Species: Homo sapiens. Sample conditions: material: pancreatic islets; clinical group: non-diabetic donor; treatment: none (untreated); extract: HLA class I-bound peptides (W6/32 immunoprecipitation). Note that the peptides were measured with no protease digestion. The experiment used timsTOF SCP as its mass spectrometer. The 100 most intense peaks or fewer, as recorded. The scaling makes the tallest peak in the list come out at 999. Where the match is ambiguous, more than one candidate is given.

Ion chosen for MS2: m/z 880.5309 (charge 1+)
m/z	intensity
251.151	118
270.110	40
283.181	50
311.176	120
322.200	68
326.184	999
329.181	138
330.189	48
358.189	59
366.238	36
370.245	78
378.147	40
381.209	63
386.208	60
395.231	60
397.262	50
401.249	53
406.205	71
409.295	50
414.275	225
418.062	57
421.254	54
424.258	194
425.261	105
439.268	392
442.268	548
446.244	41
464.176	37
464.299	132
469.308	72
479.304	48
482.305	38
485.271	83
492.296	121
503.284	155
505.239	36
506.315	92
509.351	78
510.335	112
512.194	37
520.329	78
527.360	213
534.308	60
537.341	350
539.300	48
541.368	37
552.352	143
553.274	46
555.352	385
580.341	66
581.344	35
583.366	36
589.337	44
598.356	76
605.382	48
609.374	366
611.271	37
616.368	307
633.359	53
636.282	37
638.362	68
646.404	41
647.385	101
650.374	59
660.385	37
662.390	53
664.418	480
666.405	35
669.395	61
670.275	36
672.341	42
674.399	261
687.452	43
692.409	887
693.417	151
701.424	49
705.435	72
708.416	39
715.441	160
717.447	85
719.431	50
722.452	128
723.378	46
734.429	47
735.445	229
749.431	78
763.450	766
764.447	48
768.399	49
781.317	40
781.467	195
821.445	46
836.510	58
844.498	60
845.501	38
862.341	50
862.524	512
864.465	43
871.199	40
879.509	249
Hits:
* GTIGLIHAV (confidence 0.99)
Modifications: none | Formula: C40H69N11O11 | Mass error: +6.6 ppm | Intensity explained: 61% | Cleavages seen: 7 of 8 | From protein: Ubiquitin carboxyl-terminal hydrolase isozyme L1 (UCHL1, P09936) | Measured neutral mass: 879.524 Da
Explained peaks:
326.18 y3
439.27 y4
552.35 y5
609.37 y6
722.45 y7
329.18 b4
442.27 b5
555.35 b6
692.41 b7
763.45 b8
421.25 y4-H2O
311.18 b4-H2O
424.26 b5-H2O
537.34 b6-H2O
674.40 b7-H2O
414.28 a5
527.36 a6
664.42 a7
735.45 a8
862.52 precursor-H2O
251.15 internal IH
330.19 b4 M+1
425.26 b5-H2O M+1
693.42 b7 M+1
764.45 b8 M+1